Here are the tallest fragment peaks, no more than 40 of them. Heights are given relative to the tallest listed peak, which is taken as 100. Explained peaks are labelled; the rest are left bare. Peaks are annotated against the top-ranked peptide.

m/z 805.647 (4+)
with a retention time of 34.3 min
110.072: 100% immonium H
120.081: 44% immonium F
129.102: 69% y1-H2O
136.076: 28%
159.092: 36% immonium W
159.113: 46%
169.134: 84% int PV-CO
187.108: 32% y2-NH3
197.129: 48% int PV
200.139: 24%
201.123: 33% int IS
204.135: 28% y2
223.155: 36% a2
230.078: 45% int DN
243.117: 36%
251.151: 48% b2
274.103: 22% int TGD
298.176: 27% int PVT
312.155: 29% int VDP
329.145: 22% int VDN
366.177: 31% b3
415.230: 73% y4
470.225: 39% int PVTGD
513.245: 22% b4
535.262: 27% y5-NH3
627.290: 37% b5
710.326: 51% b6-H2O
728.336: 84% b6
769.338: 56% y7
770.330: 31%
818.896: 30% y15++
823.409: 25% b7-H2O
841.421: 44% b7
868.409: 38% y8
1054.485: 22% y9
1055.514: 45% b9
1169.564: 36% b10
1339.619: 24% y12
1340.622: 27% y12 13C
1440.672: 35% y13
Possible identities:
#1 HLDFNTLVDNISVDPVTGDLWVGC[Carbamidomethyl]HPNGK, 99%
Explained intensity: 90%
Bonds covered: 16 of 28
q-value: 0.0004
Precursor neutral mass: 3218.559 Da
Residues the ladder does not order: H1-L2, V8-D9, I11-D14, P15-V16, G18-L20, G23-H25, P26-N27, G28-K29

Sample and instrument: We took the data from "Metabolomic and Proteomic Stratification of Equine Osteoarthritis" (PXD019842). The sample was sourced from Equus caballus. Sample conditions: material: synovial fluid; extract: ProteoMiner depleted. Digested with trypsin. The mass spectrometer was Q Exactive.